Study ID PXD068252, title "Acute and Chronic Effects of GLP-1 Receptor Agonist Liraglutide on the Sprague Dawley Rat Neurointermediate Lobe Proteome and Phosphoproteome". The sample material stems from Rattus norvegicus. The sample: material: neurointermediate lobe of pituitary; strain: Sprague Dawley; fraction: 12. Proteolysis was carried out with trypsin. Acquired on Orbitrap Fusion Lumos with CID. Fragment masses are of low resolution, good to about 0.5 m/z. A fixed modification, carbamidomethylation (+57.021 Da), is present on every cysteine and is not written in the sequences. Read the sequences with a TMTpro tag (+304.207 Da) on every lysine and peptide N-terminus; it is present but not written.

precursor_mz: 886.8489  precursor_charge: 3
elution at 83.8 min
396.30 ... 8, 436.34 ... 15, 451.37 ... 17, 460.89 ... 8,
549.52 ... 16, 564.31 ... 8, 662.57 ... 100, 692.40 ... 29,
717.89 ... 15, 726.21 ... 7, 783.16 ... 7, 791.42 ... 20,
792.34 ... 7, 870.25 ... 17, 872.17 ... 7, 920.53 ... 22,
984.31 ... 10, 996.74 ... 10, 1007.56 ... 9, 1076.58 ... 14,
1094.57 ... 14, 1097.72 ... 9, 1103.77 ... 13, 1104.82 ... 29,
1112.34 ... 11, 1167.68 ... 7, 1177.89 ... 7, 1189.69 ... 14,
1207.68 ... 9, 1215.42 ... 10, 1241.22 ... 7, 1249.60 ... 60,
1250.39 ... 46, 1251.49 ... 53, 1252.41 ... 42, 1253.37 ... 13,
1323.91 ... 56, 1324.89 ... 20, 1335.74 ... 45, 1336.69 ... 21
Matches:
  MQQVESSLQPETLKK [99%]
PTMs: only the fixed ones
Precursor mass error: +0.2 ppm
Backbone bonds with an ion: 12 of 14
Precursor neutral mass: 2657.525 Da
Residues whose order the peaks leave open: P10-E11, L13-K14
Explained peaks: 396.30: b4++ | 436.34: b1 | 451.37: y1 | 460.89: b5++ | 549.52: y4++ | 564.31: b2 | 662.57: y6++ | 692.40: b3 | 783.16: y8++ | 791.42: b4 | 792.34: b4 iso1 | 870.25: y10++ | 920.53: b5 | 984.31: y12++ | 996.74: y3 | 1007.56: b6 | 1076.58: b7-H2O | 1094.57: b7 | 1097.72: y4 | 1104.82: b14++ | 1112.34: y14++ | 1189.69: b8-H2O | 1207.68: b8 | 1323.91: y6 | 1324.89: y6 iso1 | 1335.74: b9 | 1336.69: b9 iso1